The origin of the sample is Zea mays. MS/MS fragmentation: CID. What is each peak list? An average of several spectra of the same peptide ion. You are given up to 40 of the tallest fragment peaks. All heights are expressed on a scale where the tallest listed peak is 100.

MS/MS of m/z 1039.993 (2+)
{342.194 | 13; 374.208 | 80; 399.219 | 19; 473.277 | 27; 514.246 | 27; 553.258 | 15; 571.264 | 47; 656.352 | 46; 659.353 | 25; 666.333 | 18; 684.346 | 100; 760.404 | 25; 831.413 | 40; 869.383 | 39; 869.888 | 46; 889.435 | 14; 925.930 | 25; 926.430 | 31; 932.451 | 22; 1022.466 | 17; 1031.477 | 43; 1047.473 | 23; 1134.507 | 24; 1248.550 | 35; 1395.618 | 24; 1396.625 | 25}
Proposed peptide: DLLGDGIFNSDGDTWVAQR
Probability: 99%
Modified residues: none
Chemical formula: C90H135N25O32
Calculated monoisotopic mass: 2077.9705 Da
Intensity explained: 96%
Backbone bonds with an ion: 14 of 18
Matched peaks:
- 342.19: b3
- 374.21: y3
- 399.22: b4
- 473.28: y4
- 514.25: b5
- 553.26: b6-H2O
- 571.26: b6
- 656.35: a7
- 659.35: y5
- 666.33: b7-H2O
- 684.35: b7
- 760.40: y6
- 831.41: b8
- 869.38: y16^2+
- 869.89: y16^2+ isotope
- 925.93: y17^2+
- 926.43: y17^2+ isotope
- 932.45: y8
- 1031.48: parent-NH3^2+
- 1047.47: y9
- 1134.51: y10
- 1248.55: y11
- 1395.62: y12
- 1396.63: y12 isotope